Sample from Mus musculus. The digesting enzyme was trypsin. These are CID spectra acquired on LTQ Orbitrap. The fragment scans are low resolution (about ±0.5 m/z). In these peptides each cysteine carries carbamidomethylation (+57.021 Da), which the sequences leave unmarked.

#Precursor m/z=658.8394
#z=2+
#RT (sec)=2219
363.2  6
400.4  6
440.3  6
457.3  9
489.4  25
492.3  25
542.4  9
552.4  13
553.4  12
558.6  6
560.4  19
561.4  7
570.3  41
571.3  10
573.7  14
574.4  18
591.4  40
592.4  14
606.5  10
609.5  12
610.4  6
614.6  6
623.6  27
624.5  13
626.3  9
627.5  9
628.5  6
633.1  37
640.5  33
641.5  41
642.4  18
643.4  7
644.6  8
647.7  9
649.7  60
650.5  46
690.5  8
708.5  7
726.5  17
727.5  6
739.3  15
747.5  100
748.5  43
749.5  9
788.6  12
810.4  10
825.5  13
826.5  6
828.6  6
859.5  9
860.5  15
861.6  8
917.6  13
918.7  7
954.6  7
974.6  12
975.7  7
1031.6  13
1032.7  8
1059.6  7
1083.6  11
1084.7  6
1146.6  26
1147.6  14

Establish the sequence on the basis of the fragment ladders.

The neutral mass calculated from the precursor m/z 658.8394 and charge 2+ is 1315.664 Da.

y series, read from the C-terminus, starting from water plus a proton (19.018):
y(n) 363.2: +344.2 = a gap (residues unknown)
y(n) 492.3: +129.1 = E
y(n) 591.4: +99.1 = V
y(n) 690.5: +99.1 = V
y(n) 747.5: +57.0 = G
y(n) 860.5: +113.0 = L/I
y(n) 917.6: +57.1 = G
y(n) 974.6: +57.0 = G
y(n) 1031.6: +57.0 = G
y(n) 1146.6: +115.0 = D
From the final y ion to the whole peptide (MH+): 170.1 = possibly A + V, or G + L/I (order not shown)

b series, N-terminal end first, starting from the mass of a proton (1.007):
b(n) 400.4: +399.4 = a gap (residues unknown)
b(n) 457.3: +56.9 = G
b(n) 570.3: +113.0 = L/I
b(n) 627.5: +57.2 = G
b(n) 726.5: +99.0 = V
b(n) 825.5: +99.0 = V
b(n) 954.6: +129.1 = E
b(n) 1083.6: +129.0 = E
Beyond the last b ion, up to the whole peptide (MH+, less water): 215.1 = possibly K/Q + S, or N + T (order not shown)

Result: {170.1}DGGGLGVVEE{215.1}, incomplete where a mass is shown. L is written for L/I.

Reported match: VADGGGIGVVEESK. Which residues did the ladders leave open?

170.1: VA, 170.106 by calculation
215.1: SK, 215.127 by calculation
Calculated mass 1315.662 Da; observed 1315.664 Da.

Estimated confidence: 0.99
Annotated peaks: 747.5 y7+, 649.7 prec-H2O++, 748.5 y7+ M+1, 570.3 b7+, 591.4 y5+, 1146.6 y12+, 492.3 y4+, 726.5 b9+, 860.5 y8+, 1147.6 y12+ M+1, 592.4 y5+ M+1, 552.4 b7-H2O+, 825.5 b10+, 1031.6 y11+, 917.6 y9+, 974.6 y10+, 609.5 y13++, 1083.6 b12+, 571.3 b7+ M+1, 542.4 a7+, 627.5 b8+, 457.3 b6+, 690.5 y6+, 1032.7 y11+ M+1, 861.6 y8+ M+1, 708.5 b9-H2O+, 954.6 b11+, 975.7 y10+ M+1, 918.7 y9+ M+1, 826.5 b10+ M+1, 1084.7 b12+ M+1, 363.2 y3+, 400.4 b5+, 727.5 b9+ M+1